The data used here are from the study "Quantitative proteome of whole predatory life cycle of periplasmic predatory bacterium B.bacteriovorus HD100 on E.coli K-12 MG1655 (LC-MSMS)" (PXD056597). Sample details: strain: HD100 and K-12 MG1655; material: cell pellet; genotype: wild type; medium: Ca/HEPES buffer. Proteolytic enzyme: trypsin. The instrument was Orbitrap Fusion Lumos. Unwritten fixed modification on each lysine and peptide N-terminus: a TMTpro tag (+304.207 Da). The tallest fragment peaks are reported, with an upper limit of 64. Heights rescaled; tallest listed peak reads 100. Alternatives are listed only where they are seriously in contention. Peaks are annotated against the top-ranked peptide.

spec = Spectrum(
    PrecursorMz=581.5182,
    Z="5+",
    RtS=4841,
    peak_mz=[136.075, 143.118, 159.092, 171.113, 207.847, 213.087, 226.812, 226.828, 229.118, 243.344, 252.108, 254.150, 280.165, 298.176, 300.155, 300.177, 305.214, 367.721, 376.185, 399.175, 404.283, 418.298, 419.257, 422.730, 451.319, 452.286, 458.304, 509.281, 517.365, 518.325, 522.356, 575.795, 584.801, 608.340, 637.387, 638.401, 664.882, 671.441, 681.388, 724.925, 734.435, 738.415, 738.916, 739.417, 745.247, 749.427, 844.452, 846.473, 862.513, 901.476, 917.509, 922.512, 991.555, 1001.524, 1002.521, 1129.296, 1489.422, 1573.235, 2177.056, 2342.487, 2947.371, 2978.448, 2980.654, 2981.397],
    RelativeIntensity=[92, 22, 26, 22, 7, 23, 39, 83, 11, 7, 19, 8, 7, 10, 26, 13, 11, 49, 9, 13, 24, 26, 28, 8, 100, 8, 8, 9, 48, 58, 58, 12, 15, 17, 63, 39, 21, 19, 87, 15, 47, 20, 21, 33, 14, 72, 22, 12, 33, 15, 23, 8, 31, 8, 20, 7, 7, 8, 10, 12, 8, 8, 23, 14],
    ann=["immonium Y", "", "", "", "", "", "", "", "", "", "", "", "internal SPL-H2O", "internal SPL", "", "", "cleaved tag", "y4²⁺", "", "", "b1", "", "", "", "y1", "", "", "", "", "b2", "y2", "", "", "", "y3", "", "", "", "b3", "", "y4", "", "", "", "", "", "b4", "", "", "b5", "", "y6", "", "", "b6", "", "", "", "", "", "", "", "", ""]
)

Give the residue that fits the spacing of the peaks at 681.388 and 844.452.
The observed gap, 163.064, agrees with the residue mass of tyrosine (Y), 163.063.

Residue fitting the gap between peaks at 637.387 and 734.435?
Subtraction gives 97.048, which matches the residue mass of proline (P) (97.053).

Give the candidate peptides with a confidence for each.
VNYYGTPSPLSQVASISTPDAK (near certain)

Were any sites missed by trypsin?
None present.

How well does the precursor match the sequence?
A theoretical m/z of 581.5187 puts the error at -0.9 ppm.

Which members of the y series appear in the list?
y1, y2, y3, y4 and y6.

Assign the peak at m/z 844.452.
The peak at m/z 844.452 is assigned to b4, which represents the first 4 residues (VNYY), charge 1+.